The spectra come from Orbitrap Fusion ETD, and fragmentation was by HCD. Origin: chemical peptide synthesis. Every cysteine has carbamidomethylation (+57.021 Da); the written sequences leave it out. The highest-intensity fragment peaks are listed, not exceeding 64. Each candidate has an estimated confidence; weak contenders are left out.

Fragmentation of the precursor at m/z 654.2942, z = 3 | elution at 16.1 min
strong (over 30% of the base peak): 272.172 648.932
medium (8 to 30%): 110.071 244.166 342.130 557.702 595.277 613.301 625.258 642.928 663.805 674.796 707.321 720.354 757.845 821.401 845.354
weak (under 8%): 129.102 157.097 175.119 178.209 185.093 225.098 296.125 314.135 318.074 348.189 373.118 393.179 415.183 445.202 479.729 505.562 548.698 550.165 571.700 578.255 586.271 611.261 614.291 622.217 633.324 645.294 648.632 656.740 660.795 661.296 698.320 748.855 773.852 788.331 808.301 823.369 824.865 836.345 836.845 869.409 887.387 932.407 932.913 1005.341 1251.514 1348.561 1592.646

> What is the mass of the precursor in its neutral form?
The value is 1959.861 Da, the product of (m/z − 1.00728) and 3.

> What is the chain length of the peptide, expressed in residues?
Residue count: 17.

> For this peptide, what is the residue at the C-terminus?
R, arginine.

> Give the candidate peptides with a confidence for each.
PSETSTDEHQHVPEDPR [0.99]

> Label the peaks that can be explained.
272.172 [y2], 845.354 [b15++], 342.130 [int PED], 625.258 [b11++], 674.796 [b12++], 110.071 [immonium H], 595.277 [y5-H2O], 613.301 [y5], 932.913 [y16++ 13C], 175.119 [y1], 185.093 [b2], 836.845 [b15-NH3++], 157.097 [a2], 836.345 [b15-H2O++], 932.407 [y16++], 415.183 [b4], 296.125 [b3-H2O], 314.135 [b3], 773.852 [y13++]

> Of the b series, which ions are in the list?
b2, b3, b4, b11, b12 and b15.

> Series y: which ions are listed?
y1, y2, y5, y13 and y16.

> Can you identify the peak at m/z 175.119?
At m/z 175.119 the ion is y1, which denotes the last residue (R), charge 1+.

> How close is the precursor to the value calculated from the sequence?
+2.5 ppm, based on a calculated m/z of 654.2926.